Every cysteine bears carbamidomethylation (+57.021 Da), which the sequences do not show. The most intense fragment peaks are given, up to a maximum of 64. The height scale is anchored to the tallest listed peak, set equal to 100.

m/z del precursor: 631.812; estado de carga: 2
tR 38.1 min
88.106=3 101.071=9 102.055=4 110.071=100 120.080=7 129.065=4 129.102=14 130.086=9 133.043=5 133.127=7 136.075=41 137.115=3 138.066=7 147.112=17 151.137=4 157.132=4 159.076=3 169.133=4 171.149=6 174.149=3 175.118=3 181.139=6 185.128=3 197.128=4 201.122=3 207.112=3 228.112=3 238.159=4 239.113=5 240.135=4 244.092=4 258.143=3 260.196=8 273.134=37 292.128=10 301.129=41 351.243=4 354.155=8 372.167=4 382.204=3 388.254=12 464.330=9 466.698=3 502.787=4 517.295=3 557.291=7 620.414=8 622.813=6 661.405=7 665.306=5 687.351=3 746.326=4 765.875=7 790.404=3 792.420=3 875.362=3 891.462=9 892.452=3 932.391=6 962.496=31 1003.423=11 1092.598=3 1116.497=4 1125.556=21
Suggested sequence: HYATCLEGALK [0.99]
Calculated mass: 1261.6125 Da | Explained intensity: 72% | Source protein: Glutamine--fructose-6-phosphate aminotransferase [isomerizing] 1 (GFPT1, Q06210) | Location: 566-576 | Order not fixed by the main ion series: C5-L6
Peak assignments:
88.106=3[n/a] 101.071=9[int(GA-CO)] 102.055=4[immonium E] 110.071=100[immonium H] 120.080=7[n/a] 129.065=4[int(GA)] 129.102=14[y1-H2O] 130.086=9[y1-NH3] 133.043=5[immonium C(cam)] 133.127=7[n/a] 136.075=41[immonium Y] 137.115=3[n/a] 138.066=7[n/a] 147.112=17[y1] 151.137=4[n/a] 157.132=4[int(AL-CO)] 159.076=3[n/a] 169.133=4[n/a] 171.149=6[n/a] 174.149=3[n/a] 175.118=3[n/a] 181.139=6[n/a] 185.128=3[int(AL)] 197.128=4[n/a] 201.122=3[n/a] 207.112=3[n/a] 228.112=3[n/a] 238.159=4[n/a] 239.113=5[n/a] 240.135=4[n/a] 244.092=4[n/a] 258.143=3[n/a] 260.196=8[y2] 273.134=37[a2] 292.128=10[n/a] 301.129=41[b2] 351.243=4[n/a] 354.155=8[b3-H2O] 372.167=4[b3] 382.204=3[n/a] 388.254=12[y4] 464.330=9[n/a] 466.698=3[b8(2+)] 502.787=4[n/a] 517.295=3[y5] 557.291=7[n/a] 620.414=8[n/a] 622.813=6[precursor-H2O(2+)] 661.405=7[n/a] 665.306=5[n/a] 687.351=3[n/a] 746.326=4[b6] 765.875=7[n/a] 790.404=3[y7] 792.420=3[n/a] 875.362=3[b7] 891.462=9[y8] 892.452=3[n/a] 932.391=6[b8] 962.496=31[y9] 1003.423=11[b9] 1092.598=3[n/a] 1116.497=4[b10] 1125.556=21[y10]

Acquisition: Sample organism: Homo sapiens. Experimental condition: strain: HCA2-hTert; material: primary fibroblasts; genotype: ATG5 knockout; treatment: heavy SILAC labeling (13C6 Arg, 13C6 Lys); time: 4 days of labeling; medium: SILAC MEM with 15% dialyzed FBS; setting: confluent quiescent culture; fraction: 4. For these spectra the fragmentation method was HCD.